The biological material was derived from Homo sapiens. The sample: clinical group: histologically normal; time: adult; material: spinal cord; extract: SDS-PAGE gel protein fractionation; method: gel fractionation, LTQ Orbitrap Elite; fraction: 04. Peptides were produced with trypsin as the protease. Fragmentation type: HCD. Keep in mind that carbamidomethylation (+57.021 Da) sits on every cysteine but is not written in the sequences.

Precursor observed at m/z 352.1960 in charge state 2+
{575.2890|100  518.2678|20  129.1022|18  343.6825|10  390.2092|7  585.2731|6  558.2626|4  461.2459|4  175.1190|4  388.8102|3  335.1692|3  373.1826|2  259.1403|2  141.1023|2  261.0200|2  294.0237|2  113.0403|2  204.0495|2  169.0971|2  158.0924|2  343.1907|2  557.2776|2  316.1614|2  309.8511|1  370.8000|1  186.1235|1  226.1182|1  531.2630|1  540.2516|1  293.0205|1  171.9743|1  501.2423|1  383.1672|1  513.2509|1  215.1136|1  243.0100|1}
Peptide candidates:
  KGGAGGTR (confidence 0.99)
Modified residues: none; Elemental formula: C27H50N12O10; Matched intensity: 76%; Bonds covered: 5 of 7; Protein match: Neurofilament heavy polypeptide (NEFH, P12036); Residues: 31-38; Species: Homo sapiens; Observed mass: 702.377 Da
Annotation: 175.1190 (y1), 390.2092 (y4), 461.2459 (y5), 518.2678 (y6), 575.2890 (y7), 186.1235 (b2), 158.0924 (y1-NH3), 259.1403 (y2-NH3), 316.1614 (y3-NH3), 373.1826 (y4-NH3), 501.2423 (y6-NH3), 557.2776 (y7-H2O), 558.2626 (y7-NH3), 169.0971 (b2-NH3), 226.1182 (b3-NH3), 343.1907 (precursor-H2O++), 343.6825 (precursor-NH3++)